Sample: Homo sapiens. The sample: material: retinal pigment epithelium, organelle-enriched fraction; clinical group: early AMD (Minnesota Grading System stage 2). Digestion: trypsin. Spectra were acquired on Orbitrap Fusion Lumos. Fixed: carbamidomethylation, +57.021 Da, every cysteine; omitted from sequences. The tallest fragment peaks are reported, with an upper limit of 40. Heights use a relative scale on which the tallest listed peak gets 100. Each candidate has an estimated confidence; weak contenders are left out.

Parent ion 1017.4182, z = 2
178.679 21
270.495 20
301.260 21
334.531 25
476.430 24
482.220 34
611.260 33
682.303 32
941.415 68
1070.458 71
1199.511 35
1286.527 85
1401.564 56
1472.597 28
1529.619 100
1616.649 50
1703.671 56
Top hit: ATGTSSGAN[Deamidated]SEESTAAEFCR
Estimated confidence: 99%
PTMs: deamidation on N9 | Calculated mass: 2032.8280 Da | Precursor mass error: -3.0 ppm | Organism: Homo sapiens | Observed mass: 2032.822 Da
Matched peaks:
- 482.220: y3
- 611.260: y4
- 682.303: y5
- 941.415: y8
- 1070.458: y9
- 1199.511: y10
- 1286.527: y11
- 1401.564: y12
- 1472.597: y13
- 1529.619: y14
- 1616.649: y15
- 1703.671: y16